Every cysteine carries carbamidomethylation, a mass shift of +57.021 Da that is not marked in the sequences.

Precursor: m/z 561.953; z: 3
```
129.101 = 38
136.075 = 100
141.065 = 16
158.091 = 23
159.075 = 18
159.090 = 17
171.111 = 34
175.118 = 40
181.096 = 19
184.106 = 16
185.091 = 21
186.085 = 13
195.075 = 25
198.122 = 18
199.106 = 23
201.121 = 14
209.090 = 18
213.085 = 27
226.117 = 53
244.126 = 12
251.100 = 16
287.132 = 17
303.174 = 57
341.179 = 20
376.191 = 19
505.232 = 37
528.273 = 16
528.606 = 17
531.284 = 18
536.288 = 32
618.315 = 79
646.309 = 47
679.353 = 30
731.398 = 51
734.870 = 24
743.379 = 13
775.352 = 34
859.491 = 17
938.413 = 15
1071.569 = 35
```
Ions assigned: 141.065 [internal TG-H2O]; 158.091 [y1-NH3]; 159.075 [internal TG]; 171.111 [a2]; 175.118 [y1]; 181.096 [b2-H2O]; 185.091 [internal PD-CO]; 186.085 [internal GQ]; 198.122 [internal PQ-CO]; 199.106 [b2]; 213.085 [internal PD]; 226.117 [internal PQ]; 244.126 [internal DK]; 287.132 [internal QTG]; 341.179 [internal PDK]; 376.191 [y3]; 505.232 [y4]; 528.273 [y14 3+]; 528.606 [y14 3+ isotope]; 536.288 [y9 2+]; 618.315 [y5]; 679.353 [y12 2+]; 731.398 [y6]; 734.870 [y13-NH3 2+]; 743.379 [y13 2+]; 859.491 [y7]; 1071.569 [y9]
Peptide candidates:
* TPQTGQPDKLLENSR (confidence 90%)
Mods: none
Formula: C70H118N22O26
Share of listed intensity explained: 64%
From protein: Tumor necrosis factor ligand superfamily member 10 (MGAL_10B073140, A0A8B6DWZ2)
Protein positions: 236-250
Neutral mass: 1682.837 Da

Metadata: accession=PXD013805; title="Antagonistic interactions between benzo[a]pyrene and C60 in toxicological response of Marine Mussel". Species: Mytilus galloprovincialis. Experimental condition: material: digestive gland. The protease here was trypsin. Run on LTQ Orbitrap Velos.